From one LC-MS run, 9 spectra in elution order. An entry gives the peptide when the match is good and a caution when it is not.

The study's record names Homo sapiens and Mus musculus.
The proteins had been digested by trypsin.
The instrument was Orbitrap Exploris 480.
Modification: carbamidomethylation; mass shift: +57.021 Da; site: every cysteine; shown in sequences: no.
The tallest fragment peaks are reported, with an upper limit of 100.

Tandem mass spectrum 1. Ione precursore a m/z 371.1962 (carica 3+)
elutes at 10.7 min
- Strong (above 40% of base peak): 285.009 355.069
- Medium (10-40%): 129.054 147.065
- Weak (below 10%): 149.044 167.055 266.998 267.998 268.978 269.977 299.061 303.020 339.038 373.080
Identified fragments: no assignments
Top candidate: no reliable match

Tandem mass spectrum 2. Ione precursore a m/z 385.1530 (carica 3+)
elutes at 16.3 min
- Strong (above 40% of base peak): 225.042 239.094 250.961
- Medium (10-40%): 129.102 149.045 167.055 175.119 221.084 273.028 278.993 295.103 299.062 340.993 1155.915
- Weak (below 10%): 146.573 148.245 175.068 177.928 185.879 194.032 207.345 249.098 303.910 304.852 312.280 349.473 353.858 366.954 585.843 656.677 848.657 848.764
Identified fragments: no assignments
Top candidate: unknown

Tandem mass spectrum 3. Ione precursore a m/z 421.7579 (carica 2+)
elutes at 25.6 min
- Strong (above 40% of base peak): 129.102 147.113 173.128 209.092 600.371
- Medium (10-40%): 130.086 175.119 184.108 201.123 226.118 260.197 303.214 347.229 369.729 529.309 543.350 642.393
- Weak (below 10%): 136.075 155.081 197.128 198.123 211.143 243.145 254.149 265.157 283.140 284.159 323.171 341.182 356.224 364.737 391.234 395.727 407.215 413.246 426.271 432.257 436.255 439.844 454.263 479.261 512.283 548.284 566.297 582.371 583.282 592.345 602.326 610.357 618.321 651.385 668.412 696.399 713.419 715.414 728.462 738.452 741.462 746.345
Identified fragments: {"129.10": "y1-H2O", "130.09": "y1-NH3", "147.11": "y1", "226.12": "b2-NH3", "243.15": "b2", "254.15": "GPV internal", "260.20": "y2", "283.14": "b3-NH3", "284.16": "PVS internal", "341.18": "GPVS internal", "347.23": "y3", "356.22": "y7-NH3++", "364.74": "y7++", "413.25": "prec-NH3++", "479.26": "b5-NH3", "543.35": "y5", "566.30": "b6-NH3", "600.37": "y6", "668.41": "a7", "696.40": "b7", "728.46": "y7"}
Top candidate: NKGPVSIK
Probability: 0.90
Close rivals: -

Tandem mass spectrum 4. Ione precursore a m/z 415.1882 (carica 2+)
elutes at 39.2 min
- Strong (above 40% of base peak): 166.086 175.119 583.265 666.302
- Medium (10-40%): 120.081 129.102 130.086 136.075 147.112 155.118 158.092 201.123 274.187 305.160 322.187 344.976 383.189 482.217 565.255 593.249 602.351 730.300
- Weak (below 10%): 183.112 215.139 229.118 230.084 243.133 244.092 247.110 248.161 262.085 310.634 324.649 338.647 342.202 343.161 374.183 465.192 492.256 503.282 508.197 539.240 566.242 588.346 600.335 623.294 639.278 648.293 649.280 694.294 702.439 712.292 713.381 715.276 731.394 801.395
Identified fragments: no assignments
Top candidate: unassigned

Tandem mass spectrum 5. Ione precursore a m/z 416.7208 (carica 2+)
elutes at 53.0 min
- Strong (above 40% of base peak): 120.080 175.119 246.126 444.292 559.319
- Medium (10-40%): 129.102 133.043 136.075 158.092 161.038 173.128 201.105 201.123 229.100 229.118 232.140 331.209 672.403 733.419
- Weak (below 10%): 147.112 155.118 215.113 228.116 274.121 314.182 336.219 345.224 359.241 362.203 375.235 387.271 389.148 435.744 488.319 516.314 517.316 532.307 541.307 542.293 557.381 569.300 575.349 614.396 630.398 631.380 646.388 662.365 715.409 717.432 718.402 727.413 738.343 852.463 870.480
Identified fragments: {"133.04": "a1", "158.09": "y1-NH3", "173.13": "VT-CO internal", "175.12": "y1", "201.12": "VT internal", "246.13": "a2", "274.12": "b2", "375.24": "y3", "541.31": "y5-H2O", "542.29": "y5-NH3", "559.32": "y5", "672.40": "y6"}
Top candidate: CLPSVTR
Probability: 0.40
Close rivals: -

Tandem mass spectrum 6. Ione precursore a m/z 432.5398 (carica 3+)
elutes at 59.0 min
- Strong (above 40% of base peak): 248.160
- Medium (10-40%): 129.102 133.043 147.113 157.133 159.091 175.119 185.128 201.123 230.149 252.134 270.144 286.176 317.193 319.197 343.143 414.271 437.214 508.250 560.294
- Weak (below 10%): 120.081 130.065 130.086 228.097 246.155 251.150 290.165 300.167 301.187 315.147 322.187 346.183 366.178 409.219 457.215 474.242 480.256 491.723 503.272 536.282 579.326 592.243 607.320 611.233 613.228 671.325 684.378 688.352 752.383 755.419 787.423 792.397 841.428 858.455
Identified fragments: no assignments
Top candidate: no peptide assigned
Several fragments fit a peptide of similar m/z: ADLHAVQGWAAR, charge 3, m/z 432.23; its peaks: y1 175.12, y2 246.16, y3 317.19, b4 437.21, y4 503.27, b5 508.25, y5 560.29, b6 607.32, y6 688.35, y7 787.42, b8 792.40, y8 858.46

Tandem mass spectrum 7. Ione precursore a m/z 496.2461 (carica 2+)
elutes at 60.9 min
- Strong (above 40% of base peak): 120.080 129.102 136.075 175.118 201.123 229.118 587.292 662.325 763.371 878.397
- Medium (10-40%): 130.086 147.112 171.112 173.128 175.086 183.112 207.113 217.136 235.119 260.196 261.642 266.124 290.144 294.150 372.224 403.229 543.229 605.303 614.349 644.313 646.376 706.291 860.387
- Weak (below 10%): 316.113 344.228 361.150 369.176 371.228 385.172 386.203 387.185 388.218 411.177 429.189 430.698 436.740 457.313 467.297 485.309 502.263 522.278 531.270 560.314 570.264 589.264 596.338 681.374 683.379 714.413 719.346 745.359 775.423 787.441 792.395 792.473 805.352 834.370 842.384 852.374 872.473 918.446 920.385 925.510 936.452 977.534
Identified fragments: {"175.12": "y1", "201.12": "a2", "229.12": "b2", "290.14": "y2", "361.15": "NVM[Oxidation] internal", "386.20": "y3-NH3", "403.23": "y3", "430.70": "y7-H2O++", "589.26": "b5", "745.36": "y6-H2O", "763.37": "y6", "860.39": "y7-H2O", "878.40": "y7"}
Top candidate: LDNVM[Oxidation]LDR
Probability: 0.50
Close rivals: -

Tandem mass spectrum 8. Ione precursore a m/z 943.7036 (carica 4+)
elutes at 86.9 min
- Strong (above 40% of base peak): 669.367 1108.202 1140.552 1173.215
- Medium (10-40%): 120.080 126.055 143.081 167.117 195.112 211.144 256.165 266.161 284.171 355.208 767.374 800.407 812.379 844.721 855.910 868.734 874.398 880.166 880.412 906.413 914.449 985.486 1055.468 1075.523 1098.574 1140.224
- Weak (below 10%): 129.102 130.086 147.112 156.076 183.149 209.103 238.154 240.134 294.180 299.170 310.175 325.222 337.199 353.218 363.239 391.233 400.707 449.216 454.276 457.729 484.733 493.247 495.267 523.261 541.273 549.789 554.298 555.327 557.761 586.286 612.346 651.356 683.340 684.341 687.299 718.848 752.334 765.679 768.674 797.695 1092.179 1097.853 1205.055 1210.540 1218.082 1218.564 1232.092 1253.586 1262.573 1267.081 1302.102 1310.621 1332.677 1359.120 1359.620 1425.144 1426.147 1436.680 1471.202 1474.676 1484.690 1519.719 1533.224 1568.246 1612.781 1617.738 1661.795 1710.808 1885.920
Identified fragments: no assignments
Top candidate: not identified

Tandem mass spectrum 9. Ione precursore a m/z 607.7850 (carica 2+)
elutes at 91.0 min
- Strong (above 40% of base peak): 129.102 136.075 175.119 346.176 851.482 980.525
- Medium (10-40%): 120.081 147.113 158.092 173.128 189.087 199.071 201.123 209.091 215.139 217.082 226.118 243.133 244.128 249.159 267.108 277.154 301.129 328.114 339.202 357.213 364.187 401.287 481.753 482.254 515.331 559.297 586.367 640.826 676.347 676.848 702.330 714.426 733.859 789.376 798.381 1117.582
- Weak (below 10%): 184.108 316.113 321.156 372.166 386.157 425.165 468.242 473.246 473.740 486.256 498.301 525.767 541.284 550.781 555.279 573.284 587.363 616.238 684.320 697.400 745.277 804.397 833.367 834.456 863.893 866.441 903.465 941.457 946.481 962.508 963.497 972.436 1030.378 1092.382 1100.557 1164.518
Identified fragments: no assignments
Top candidate: no confident match